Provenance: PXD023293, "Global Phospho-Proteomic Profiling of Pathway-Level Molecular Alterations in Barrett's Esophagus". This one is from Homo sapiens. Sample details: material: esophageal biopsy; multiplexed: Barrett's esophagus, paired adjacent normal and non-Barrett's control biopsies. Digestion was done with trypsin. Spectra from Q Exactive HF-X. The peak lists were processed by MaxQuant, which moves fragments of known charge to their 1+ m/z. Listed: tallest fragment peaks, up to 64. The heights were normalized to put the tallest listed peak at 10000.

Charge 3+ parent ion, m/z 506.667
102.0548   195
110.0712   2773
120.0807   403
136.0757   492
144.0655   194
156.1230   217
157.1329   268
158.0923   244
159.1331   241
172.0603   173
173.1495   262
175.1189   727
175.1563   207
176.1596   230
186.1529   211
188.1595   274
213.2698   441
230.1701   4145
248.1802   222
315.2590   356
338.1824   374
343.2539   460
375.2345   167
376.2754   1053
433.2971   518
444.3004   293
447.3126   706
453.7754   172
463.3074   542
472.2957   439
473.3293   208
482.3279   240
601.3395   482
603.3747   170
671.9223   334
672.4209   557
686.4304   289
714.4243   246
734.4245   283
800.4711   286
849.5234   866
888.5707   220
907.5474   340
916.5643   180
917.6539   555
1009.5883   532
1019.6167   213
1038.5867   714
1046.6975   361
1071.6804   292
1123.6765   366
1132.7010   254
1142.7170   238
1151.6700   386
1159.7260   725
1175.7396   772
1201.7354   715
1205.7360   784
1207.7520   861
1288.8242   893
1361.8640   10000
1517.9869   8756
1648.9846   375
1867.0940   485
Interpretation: [TMT6plex]-IEELK[TMT6plex]AK[TMT6plex]
Confidence in the match: more likely than not
Could also be: [TMT6plex]-LEELK[TMT6plex]AK[TMT6plex] (less likely)
I/L variants: identical fragment masses.
Fragment annotation, taking the likeliest candidate: 102.0548 = imm(E), 230.1701 = tag ion, 315.2590 = a1, 343.2539 = b1, 376.2754 = y1, 444.3004 = a2, 447.3126 = y2, 472.2957 = b2, 601.3395 = b3, 686.4304 = a4, 714.4243 = b4, 917.6539 = y4, 1046.6975 = y5, 1071.6804 = b5, 1142.7170 = b6, 1175.7396 = y6, 1517.9869 = p